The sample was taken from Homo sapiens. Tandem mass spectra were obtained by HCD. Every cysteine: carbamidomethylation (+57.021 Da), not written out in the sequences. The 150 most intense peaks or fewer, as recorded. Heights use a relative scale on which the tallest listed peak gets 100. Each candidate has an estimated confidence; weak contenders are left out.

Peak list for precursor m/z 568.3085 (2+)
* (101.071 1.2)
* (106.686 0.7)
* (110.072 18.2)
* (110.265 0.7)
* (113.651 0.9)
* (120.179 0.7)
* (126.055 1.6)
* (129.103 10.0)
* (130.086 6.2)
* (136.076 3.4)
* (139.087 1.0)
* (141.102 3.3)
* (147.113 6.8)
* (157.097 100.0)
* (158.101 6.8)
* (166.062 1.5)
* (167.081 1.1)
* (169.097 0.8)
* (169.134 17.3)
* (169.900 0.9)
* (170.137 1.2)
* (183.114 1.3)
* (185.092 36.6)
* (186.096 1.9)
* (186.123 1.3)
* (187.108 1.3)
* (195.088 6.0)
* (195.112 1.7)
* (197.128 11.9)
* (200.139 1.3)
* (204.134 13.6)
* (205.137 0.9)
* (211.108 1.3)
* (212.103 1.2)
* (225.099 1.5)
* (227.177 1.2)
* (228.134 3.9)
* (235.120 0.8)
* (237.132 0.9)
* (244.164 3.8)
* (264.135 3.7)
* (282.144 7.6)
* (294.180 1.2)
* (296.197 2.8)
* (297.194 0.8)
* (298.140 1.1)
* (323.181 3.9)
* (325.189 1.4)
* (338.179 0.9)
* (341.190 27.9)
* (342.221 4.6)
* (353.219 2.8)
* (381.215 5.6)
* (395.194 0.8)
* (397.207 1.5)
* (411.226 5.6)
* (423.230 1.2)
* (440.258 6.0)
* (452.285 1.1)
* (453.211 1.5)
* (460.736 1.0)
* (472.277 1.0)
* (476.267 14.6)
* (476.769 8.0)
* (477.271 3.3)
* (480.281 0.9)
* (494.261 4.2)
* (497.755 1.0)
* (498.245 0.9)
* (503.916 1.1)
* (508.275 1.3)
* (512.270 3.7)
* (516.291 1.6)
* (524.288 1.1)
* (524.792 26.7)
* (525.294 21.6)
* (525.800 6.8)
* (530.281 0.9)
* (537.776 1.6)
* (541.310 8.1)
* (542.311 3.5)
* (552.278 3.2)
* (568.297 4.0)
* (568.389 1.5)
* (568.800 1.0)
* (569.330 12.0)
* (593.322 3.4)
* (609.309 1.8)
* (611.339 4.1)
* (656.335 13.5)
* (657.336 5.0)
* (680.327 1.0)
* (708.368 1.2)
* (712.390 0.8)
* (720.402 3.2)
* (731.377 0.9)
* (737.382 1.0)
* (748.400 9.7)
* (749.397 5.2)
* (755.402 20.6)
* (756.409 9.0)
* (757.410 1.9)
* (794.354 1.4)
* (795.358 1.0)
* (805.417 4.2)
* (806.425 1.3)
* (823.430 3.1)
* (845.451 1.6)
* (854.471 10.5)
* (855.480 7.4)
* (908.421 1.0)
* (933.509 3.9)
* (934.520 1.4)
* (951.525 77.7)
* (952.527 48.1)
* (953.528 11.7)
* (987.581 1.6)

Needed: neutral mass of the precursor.
1134.602 Da, which is the difference m/z − 1.00728 multiplied by 2.

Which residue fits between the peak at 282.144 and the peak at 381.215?
A gap of 99.071 fits valine (V), residue mass 99.068.

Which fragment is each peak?
y1 147.113, y2 204.134, y3 341.190, y4 440.258, y5 541.310, y6 656.335, y7 755.402, y8 854.471, y9 951.525, y9^2 476.267, y10^2 524.792, b2 185.092, b3 282.144, b4 381.215, b5 480.281, y1-18 129.103, y1-17 130.086, y2-18 186.123, y2-17 187.108, y3-18 323.181, y9-18 933.509, b2-18 167.081, b3-18 264.135, a2 157.097, a4 353.219, a5 452.285, int. PV-28 169.134, int. HG 195.088, int. PP 195.112, int. PV 197.128, int. VH 237.132, int. PPV 294.180, int. PVV 296.197, int. TVH 338.179, int. PVVD 411.226, int. DTVH 453.211, int. PPVVD 508.275, int. PVVDT 512.270, int. PVVDTV 611.339, immonium H 110.072, a2 isotope 158.101, int. PV-28 isotope 170.137, b2 isotope 186.096, y2 isotope 205.137, y9^2 isotope 476.769, y9^2 2nd isotope 477.271, y10^2 isotope 525.294, y10^2 2nd isotope 525.800, y5 isotope 542.311, y6 isotope 657.336, y7 isotope 756.409, y7 2nd isotope 757.410, y8 isotope 855.480, y9-18 isotope 934.520, y9 isotope 952.527, y9 2nd isotope 953.528

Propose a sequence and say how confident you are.
SPPVVDTVHGK
Probability correct: 99%

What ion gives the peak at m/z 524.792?
m/z 524.792, ion y10^2, the last 10 residues (PPVVDTVHGK), charge 2+.

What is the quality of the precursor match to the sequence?
Using the theoretical m/z of 568.3089, one obtains an error of -0.8 ppm.

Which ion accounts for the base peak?
The m/z 157.097 peak is a2, meaning the first 2 residues (SP), charge 1+, minus CO.